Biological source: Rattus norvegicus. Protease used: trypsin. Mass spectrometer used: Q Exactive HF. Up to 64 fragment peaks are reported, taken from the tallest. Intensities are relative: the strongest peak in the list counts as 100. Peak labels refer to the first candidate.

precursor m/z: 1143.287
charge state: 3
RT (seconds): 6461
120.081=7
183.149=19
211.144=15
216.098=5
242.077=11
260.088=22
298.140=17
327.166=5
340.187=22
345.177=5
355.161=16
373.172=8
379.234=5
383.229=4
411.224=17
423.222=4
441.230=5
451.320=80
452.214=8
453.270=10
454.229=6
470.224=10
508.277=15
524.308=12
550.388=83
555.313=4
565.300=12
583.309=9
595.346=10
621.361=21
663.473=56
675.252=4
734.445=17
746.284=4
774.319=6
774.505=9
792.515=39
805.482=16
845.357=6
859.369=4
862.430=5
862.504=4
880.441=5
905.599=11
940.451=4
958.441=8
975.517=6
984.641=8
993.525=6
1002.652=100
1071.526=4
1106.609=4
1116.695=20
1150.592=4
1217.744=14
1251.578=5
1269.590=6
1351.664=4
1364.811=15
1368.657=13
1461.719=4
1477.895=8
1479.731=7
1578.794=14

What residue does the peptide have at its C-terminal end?
Lysine, written K.

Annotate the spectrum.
{"y1": 451.320, "y2": 550.388, "y3": 663.473, "y4": 792.515, "y5": 905.599, "y6": 1002.652, "y7": 1116.695, "y8": 1217.744, "y9": 1364.811, "y10": 1477.895, "b3": 260.088, "b4": 373.172, "b5": 470.224, "b6": 583.309, "b9": 880.441, "b10": 993.525, "b11": 1106.609, "y4-H2O": 774.505, "y6-H2O": 984.641, "b3-H2O": 242.077, "b4-H2O": 355.161, "b5-H2O": 452.214, "b6-H2O": 565.300, "b9-H2O": 862.430, "b10-H2O": 975.517, "a4": 345.177, "a6": 555.313, "int(IP-CO)": 183.149, "int(IP)": 211.144, "int(SQ)": 216.098, "int(PAE)": 298.140, "int(PLE)": 340.187, "int(PLPA)": 379.234, "int(LPAE)": 411.224, "int(PLEI)": 453.270, "int(NPLE)": 454.229, "int(PLPAE)": 508.277, "int(PAEIL)": 524.308, "int(PAEILA)": 595.346, "int(PLPAEI)": 621.361, "F immonium": 120.081}

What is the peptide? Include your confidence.
DGSIPLPAEILAGGC[+57.0215]AGGSQVIFTNPLEIVK[+304.2071] - high